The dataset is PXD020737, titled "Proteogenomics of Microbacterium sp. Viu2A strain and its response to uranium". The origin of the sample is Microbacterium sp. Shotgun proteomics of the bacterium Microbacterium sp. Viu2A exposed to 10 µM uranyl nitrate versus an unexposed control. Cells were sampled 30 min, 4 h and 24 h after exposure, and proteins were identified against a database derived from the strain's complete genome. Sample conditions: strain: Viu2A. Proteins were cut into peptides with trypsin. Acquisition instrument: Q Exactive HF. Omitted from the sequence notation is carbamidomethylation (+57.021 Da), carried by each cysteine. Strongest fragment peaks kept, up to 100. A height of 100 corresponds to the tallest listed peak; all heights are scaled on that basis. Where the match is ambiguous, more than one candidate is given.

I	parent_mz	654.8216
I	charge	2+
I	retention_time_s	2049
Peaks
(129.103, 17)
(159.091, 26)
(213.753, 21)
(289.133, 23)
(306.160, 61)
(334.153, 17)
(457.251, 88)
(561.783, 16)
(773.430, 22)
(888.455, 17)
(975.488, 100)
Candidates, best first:
#1 WFSDSTKPGQR	99%
PTMs: none; Chemical formula: C58H85N17O18; Theoretical neutral mass: 1307.6258 Da; Bonds covered: 5 of 10; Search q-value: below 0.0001; Observed mass: 1307.629 Da; Order not shown by the fragments: S5-K7, P8-R11
Ion assignments: 457.251 y4+; 773.430 y7+ +STK; 888.455 y8+ +D; 975.488 y9+ +S; 561.783 y10++ +F; 334.153 b2+ +WF; 306.160 a2+; 159.091 imm. W